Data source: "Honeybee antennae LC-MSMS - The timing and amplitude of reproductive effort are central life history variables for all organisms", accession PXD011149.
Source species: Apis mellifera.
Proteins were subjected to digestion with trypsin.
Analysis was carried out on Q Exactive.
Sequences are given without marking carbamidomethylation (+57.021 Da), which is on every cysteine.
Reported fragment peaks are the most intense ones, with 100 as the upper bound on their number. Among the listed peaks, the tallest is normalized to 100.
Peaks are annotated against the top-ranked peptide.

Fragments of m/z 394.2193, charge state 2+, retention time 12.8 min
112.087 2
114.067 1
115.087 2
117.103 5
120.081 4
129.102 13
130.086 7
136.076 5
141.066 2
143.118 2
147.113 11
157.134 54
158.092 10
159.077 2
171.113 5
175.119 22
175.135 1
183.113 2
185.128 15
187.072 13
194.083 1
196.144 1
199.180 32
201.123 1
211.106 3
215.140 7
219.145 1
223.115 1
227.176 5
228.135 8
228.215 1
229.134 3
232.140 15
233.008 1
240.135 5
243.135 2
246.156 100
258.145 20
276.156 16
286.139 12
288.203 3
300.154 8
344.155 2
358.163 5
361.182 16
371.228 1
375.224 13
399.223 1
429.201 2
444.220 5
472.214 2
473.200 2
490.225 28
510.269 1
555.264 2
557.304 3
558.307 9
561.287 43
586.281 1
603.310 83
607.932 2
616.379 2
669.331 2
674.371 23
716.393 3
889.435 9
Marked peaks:
175.119  y_1
246.156  y_2
361.182  y_3
490.225  y_4
603.310  y_5
716.393  y_6
185.128  b_2
158.092  y_1-NH3
344.155  y_3-NH3
472.214  y_4-H2O
473.200  y_4-NH3
586.281  y_5-NH3
157.134  a_2
159.077  DA-CO internal
187.072  DA internal
199.180  LL-CO internal
215.140  LE-CO internal
227.176  LL internal
243.135  LE internal
358.163  LED internal
112.087  imm. R-NH3
Sequence: ALLEDAR
Certainty: near certain, 99%
Monoisotopic mass: 786.4236 Da | Mass error: +0.6 ppm | Explained intensity: 59% | Bonds covered: 6 of 6 | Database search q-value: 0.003 | Residues whose order the peaks leave open: none